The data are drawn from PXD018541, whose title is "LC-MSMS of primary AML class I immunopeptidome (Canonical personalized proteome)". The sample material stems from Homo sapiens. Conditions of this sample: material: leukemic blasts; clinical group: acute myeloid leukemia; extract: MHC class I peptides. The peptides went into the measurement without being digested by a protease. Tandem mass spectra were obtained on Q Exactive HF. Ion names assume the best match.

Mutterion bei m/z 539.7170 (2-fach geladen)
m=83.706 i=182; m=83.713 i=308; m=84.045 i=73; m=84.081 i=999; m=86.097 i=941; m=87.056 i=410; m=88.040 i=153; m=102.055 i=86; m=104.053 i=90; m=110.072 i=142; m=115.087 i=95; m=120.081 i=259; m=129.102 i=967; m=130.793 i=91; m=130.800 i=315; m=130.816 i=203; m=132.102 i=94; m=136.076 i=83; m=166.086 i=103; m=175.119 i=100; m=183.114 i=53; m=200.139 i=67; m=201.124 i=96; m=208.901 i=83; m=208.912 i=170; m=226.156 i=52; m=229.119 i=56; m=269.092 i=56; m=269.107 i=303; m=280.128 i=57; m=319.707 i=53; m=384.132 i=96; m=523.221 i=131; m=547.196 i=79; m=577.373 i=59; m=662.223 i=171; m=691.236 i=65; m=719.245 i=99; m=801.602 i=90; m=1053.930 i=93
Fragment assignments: 86.10: imm. L/I, 87.06: imm. N, 269.11: b2, 662.22: b5, 88.04: imm. D, 110.07: imm. H, 719.25: b6, 384.13: b3, 132.10: y1, 104.05: imm. M, 136.08: imm. Y, 547.20: b4, 229.12: y2-NH3
ID: MHDYDGNNL
Assignment confidence: 99%
PTMs: none
Chemical formula: C44H63N13O17S
Calculated mass: 1077.4186 Da
Mass error: +0.8 ppm
Protein: Multiple coagulation factor deficiency protein 2 (MCFD2, Q8NI22)
Residues: 79-87
Taxon: Homo sapiens
Precursor neutral mass: 1077.419 Da